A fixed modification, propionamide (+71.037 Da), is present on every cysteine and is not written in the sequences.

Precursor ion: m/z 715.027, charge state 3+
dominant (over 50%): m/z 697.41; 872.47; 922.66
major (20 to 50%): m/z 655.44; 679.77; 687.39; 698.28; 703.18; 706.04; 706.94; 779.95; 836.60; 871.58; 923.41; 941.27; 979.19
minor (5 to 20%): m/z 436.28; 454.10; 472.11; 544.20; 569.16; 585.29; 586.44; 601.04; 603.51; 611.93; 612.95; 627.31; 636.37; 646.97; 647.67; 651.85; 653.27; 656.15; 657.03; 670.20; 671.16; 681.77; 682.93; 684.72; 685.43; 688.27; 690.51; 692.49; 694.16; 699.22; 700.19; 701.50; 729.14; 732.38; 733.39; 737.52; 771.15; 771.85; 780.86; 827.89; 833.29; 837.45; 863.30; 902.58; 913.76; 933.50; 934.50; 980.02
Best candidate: N(+0.98)ALTALFTSSHQPSPQDTVK
Posterior probability: 85%
Could also be: anything else (confidence 15%)
Modifications: deamidation on N1; Formula: C93H147N25O33; Bond coverage: 9 of 19; Order not fixed by the main ion series: N1-A2, T4-A5, S9-Q12, P15-K20
What each peak is: 472.11: b5; 585.29: b6; 656.15: y12^2; 685.43: b13^2; 687.39: y6; 688.27: y6 M+1; 729.14: b14^2; 732.38: b7; 779.95: y14^2; 836.60: y15^2; 871.58: y8; 922.66: y17^2; 979.19: y18^2

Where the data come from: Sample: Mus musculus. Digestion enzyme: trypsin. Recorded on LTQ Orbitrap Velos. Fragment masses are of low resolution, good to about 0.5 m/z.